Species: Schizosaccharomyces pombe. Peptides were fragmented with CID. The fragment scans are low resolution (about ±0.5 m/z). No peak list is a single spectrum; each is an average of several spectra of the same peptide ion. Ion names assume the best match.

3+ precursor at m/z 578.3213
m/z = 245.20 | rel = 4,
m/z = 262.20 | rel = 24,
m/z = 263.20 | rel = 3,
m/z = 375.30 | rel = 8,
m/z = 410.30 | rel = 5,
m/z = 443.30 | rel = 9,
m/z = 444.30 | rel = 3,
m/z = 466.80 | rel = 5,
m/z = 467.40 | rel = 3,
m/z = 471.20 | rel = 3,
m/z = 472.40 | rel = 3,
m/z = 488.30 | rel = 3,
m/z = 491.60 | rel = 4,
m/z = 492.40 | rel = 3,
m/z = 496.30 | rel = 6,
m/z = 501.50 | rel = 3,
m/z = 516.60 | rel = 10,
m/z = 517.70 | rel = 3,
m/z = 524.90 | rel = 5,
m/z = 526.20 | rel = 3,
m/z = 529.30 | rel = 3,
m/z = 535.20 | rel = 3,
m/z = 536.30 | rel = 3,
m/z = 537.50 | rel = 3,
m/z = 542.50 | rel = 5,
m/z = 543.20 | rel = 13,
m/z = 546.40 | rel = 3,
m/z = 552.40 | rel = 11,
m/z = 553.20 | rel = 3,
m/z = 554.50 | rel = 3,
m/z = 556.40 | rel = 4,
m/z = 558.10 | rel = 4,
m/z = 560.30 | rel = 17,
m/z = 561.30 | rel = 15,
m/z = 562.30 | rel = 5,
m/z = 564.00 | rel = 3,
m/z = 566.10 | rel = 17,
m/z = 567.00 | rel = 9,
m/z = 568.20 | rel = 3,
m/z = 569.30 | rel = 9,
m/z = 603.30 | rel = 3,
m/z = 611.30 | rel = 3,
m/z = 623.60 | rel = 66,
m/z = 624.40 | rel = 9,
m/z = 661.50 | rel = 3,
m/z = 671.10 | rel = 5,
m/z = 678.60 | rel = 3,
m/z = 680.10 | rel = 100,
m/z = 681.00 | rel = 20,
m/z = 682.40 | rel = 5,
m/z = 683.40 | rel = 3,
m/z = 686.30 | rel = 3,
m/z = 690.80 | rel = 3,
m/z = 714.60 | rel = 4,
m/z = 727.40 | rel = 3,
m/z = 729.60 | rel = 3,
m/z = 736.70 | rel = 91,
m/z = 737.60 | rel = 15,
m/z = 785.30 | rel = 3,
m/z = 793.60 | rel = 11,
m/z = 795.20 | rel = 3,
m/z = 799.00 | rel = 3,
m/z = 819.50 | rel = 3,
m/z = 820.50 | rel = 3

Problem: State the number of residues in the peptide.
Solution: 15 residues long.

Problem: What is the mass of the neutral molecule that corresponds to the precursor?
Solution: In daltons, 1731.942, from (m/z − 1.00728) × 3.

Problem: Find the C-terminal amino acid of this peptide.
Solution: R, that is, arginine.

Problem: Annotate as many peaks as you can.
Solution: 262.20 [b_2]; 375.30 [b_3]; 488.30 [b_4]; 496.30 [y_4]; 516.60 [y_9++]; 566.10 [y_10++]; 603.30 [b_5]; 611.30 [y_5]; 623.60 [y_11++]; 680.10 [y_12++]; 682.40 [y_6]; 736.70 [y_13++]; 793.60 [y_14++]; 819.50 [y_7]

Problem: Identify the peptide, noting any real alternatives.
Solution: FNILDVVLHADAIHR
Probability: 0.99